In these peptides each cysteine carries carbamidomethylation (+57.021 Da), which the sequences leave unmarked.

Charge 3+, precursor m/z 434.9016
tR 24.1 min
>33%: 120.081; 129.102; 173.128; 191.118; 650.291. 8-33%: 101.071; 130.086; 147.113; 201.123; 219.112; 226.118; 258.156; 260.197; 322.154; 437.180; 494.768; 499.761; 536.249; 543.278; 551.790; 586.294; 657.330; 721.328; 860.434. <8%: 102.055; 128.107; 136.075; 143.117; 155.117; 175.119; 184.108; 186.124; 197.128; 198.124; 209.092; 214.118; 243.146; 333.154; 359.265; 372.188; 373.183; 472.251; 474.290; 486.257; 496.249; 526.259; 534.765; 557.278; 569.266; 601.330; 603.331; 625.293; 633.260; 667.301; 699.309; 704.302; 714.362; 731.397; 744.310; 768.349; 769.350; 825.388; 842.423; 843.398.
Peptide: TVNKEQEDVLK, 99%
PTMs: none; Theoretical neutral mass: 1301.6827 Da; Intensity explained: 40%; Cleavages seen: 9 of 10; From protein: Caprin-1 dimerization domain-containing protein (AXG93_3472s1110, A0A176WQA0); Protein positions: 54-64; Taxon: Marchantia polymorpha; Residues the ladder does not order: T1-V2
Ions assigned:
173.128	a2
129.102	y1-H2O
551.790	y9(2+)
147.113	y1
860.434	y7
201.123	b2
130.086	y1-NH3
494.768	y8(2+)
543.278	y9-NH3(2+)
101.071	imm(Q)
260.197	y2
731.397	y6
359.265	y3
102.055	imm(E)
372.188	internal NKE
603.331	y5
842.423	y7-H2O
486.257	y8-NH3(2+)
474.290	y4
714.362	y6-NH3
Likely interfering peptide: FANVDM[Oxidation]R, 2+, precursor 434.70. Ions: y1 175.119, b2 219.112, y2 322.154, b3 333.154, y3 437.180, y4 536.249, y5 650.291, y6 721.328

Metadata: Biological source: Marchantia polymorpha. Experimental condition: run type: fraction series; material: thallus with rhizoids; pooled conditions: Tak-1, Tak-2, Mpfer-1, Mpmri-1; extract: strong cation exchange fractionation; fraction: SCX fraction 6. The digest was prepared with trypsin. Note that the data were acquired on Q Exactive Plus with HCD fragmentation.